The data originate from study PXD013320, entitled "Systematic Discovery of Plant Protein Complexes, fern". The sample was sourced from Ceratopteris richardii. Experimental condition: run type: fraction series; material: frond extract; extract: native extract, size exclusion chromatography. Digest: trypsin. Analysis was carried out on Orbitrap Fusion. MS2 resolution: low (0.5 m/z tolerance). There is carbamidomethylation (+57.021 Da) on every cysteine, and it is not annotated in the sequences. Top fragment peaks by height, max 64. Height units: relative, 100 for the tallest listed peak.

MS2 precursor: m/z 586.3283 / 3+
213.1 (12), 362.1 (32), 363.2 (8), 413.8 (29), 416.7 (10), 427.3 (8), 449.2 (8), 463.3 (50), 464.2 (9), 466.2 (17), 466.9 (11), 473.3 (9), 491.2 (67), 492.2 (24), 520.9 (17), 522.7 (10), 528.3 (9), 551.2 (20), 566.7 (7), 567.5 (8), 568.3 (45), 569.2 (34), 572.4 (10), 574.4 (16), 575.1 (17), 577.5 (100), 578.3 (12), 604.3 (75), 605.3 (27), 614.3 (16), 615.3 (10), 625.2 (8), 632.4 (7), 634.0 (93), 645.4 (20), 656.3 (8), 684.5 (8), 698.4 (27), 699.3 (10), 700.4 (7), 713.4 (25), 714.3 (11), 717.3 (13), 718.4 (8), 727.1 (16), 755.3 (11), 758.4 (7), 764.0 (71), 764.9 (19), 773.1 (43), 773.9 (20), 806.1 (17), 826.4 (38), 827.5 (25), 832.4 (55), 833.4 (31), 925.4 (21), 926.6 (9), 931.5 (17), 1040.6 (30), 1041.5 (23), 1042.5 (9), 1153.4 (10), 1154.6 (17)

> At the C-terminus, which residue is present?
K, lysine.

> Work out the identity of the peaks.
362.1: y4
491.2: y5
604.3: y6
717.3: y7
832.4: y8
416.7: y8^2+
931.5: y9
466.2: y9^2+
522.7: y10^2+
572.4: y11^2+
773.1: y15^2+
213.1: b2
614.3: b6
713.4: b7
826.4: b8
413.8: b8^2+
925.4: b9
463.3: b9^2+
1040.6: b10
520.9: b10^2+
577.5: b11^2+
634.0: b12^2+
698.4: b13^2+
727.1: b14^2+
755.3: b15^2+
806.1: b16^2+
473.3: y5-18
656.3: y13-18^2+
764.0: y15-18^2+
568.3: b11-18^2+
363.2: y4 M+1
492.2: y5 M+1
605.3: y6 M+1
714.3: b7 M+1
718.4: y7 M+1
827.5: b8 M+1
833.4: y8 M+1
926.6: b9 M+1
1041.5: b10 M+1

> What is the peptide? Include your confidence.
IVSQGEVLVDLLEGGTK, confident